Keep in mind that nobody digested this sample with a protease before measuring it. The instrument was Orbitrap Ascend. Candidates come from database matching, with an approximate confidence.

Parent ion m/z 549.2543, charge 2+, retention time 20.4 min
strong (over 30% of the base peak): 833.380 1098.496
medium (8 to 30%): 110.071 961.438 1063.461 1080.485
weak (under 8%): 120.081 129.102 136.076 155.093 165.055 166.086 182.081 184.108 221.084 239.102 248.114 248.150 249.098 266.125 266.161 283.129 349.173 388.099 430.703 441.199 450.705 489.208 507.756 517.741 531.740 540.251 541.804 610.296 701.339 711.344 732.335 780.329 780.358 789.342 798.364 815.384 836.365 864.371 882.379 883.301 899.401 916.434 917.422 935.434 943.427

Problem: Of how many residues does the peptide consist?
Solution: Its length is 9 residues.

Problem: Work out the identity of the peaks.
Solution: 182.081 [y1 +Y], 283.129 [y2 +T], 266.161 [b2 +HK], 701.339 [b6], 815.384 [b7 +N], 916.434 [b8 +T], 943.427 [y8-NH3], 248.150 [b2-H2O], 798.364 [b7-NH3], 899.401 [b8-NH3], 540.251 [p-H2O(2+)], 110.071 [imm(H)], 120.081 [imm(F)], 136.076 [imm(Y)]

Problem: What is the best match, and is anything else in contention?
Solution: {"HKFSNSNTY": "99%"}

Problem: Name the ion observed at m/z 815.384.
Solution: That peak, m/z 815.384, is b7: the first 7 residues (HKFSNSN), charge 1+.

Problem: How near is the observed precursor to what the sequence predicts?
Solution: We calculate m/z 549.2542, so the error is +0.3 ppm.

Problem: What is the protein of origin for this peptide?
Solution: Zinc finger protein 253 (ZNF253, O75346), residues 154 to 162.

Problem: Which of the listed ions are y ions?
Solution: y1 and y2.